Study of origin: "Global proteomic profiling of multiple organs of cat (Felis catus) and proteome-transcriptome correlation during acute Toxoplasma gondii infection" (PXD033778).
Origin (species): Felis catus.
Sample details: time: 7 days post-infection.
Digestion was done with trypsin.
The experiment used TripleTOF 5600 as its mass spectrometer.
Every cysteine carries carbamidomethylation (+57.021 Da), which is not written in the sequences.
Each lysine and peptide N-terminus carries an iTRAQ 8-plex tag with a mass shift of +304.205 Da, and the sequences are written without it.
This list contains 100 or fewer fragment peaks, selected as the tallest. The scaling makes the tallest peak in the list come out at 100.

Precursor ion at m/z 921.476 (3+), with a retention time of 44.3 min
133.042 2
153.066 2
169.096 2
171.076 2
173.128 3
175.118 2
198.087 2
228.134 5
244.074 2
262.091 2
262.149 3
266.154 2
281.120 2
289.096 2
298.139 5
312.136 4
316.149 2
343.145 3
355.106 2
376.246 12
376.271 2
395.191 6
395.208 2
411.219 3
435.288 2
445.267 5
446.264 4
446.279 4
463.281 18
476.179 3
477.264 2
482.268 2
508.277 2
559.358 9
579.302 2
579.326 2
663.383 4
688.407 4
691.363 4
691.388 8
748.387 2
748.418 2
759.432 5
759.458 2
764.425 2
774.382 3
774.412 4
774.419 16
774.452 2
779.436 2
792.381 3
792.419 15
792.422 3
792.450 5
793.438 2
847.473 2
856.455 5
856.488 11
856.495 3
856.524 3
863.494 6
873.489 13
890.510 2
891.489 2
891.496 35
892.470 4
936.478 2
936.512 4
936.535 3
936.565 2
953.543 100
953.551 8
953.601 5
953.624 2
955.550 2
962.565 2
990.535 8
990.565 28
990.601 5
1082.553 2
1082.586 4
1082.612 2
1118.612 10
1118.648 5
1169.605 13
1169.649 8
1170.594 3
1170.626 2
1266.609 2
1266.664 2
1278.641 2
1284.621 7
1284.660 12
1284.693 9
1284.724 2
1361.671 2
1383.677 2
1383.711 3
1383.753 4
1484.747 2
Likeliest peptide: ASPMTVVQCTVDSEPPAELALSR
Posterior probability: 0.99
Lower-ranked matches: -
Mods: only the fixed ones
Molecular formula: C110[13C]7H196N31[15N]O40S2
Theoretical neutral mass: 2761.3933 Da
Share of listed intensity explained: 57%
Cleavages seen: 20 of 22
Precursor neutral mass: 2761.406 Da
Assigned peaks: 133.042 = imm C(cam) | 169.096 = int. PA | 175.118 = y1 | 228.134 = int. VQ | 262.149 = y2 | 289.096 = int. QC | 298.139 = int. PAE | 316.149 = int. TVD | 376.246 = b1 | 395.191 = int. EPPA | 435.288 = a2 | 445.267 = b2-18 | 446.279 = y4 | 463.281 = b2 | 476.179 = int. CTVD | 508.277 = int. PPAEL | 559.358 = y5 | 663.383 = a4 | 688.407 = y6 | 691.363 = b4 | 759.432 = y7 | 764.425 = a5 | 774.412 = b5-18 | 792.422 = b5 | 856.488 = y8 | 863.494 = a6 | 873.489 = b6-18 | 891.489 = b6 | 936.478 = y17(2+) | 936.512 = y9-17 | 953.543 = y9 | 962.565 = a7 | 990.565 = b7 | 1082.586 = y10 | 1118.612 = b8 | 1169.605 = y11 | 1266.609 = y12-18 | 1278.641 = b9 | 1284.660 = y12 | 1361.671 = b10-18 | 1383.711 = y13 | 1484.747 = y14